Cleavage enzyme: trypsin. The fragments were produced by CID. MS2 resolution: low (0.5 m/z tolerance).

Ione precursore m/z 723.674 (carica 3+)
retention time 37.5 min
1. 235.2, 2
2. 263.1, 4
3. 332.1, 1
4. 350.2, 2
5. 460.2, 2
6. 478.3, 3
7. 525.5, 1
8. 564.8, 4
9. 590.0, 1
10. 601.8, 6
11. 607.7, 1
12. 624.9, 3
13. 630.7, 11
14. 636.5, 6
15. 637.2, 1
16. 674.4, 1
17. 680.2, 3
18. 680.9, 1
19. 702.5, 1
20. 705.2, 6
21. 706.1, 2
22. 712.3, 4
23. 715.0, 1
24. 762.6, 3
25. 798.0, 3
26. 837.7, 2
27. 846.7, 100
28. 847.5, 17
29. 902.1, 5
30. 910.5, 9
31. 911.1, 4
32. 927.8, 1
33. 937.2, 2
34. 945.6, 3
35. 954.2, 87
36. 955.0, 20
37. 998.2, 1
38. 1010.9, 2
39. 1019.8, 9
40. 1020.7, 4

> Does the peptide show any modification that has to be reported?
No modifications to list.

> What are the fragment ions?
235.2 a2
263.1 b2
460.2 b4-H2O
478.3 b4
564.8 y14+++
630.7 y16-H2O+++ or y16-NH3+++
636.5 y16+++
680.2 y17+++
705.2 y11++
762.6 y12++
798.0 y13++
846.7 y14++
910.5 y15++
954.2 y16++
1019.8 y17++

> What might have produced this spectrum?
  MMSQPADTEEGRIEQYKR [very high]

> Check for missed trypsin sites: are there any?
The enzyme failed to cut after R12 and K17, giving a count of 2.

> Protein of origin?
Uncharacterized hydrolase SAV2581 (SAV2581, Q99R57), residues 176 to 193.

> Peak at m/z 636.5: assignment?
mz=636.5; ion=y16+++; description=the last 16 residues (SQPADTEEGRIEQYKR), charge 3+